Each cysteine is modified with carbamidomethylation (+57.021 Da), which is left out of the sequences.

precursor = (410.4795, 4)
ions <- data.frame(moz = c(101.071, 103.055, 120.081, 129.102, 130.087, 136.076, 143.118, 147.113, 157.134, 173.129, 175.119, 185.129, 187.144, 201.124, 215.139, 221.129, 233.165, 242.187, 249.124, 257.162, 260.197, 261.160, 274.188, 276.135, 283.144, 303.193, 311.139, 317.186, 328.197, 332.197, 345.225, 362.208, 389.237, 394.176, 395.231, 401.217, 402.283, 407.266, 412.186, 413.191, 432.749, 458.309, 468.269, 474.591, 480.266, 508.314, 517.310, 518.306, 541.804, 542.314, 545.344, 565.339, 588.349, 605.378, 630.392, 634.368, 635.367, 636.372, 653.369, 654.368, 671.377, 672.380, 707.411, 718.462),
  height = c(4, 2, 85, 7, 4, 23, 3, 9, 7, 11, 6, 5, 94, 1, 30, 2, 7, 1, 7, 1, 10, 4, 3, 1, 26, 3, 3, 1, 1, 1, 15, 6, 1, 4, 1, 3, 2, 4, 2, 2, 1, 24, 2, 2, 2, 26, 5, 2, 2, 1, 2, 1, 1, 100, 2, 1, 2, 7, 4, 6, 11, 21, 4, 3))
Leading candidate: SLNNKFASFIDKVR
Conf.: almost certain, 99%
Molecular formula: C74H119N21O21
Theoretical neutral mass: 1637.8889 Da
Precursor error: -0.0 ppm
Backbone bonds with an ion: 10 of 13
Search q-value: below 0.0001
Protein's organism: Mus musculus
Residues whose order the peaks leave open: S1-L2, N3-K5
What each peak is: [(175.119, "y1+"), (274.188, "y2+"), (402.283, "y3+"), (517.310, "y4+"), (630.392, "y5+"), (389.237, "y6++"), (432.749, "y7++"), (468.269, "y8++"), (541.804, "y9++"), (480.266, "y12+++"), (201.124, "b2+"), (257.162, "y2-NH3+"), (412.186, "b4-NH3+"), (173.129, "a2+"), (120.081, "immonium F")]
Probably mixed in: TLFLAVR/2 at m/z 410.26, with b2+ 215.139, y3+ 345.225, b3+ 362.208, y4+ 458.309, y5+ 605.378, y6+ 718.462

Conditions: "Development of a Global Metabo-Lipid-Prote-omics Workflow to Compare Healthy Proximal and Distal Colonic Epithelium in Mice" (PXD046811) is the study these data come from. Source organism: Mus musculus. Proteins were proteolysed with trypsin. These are HCD spectra acquired on Q Exactive HF-X.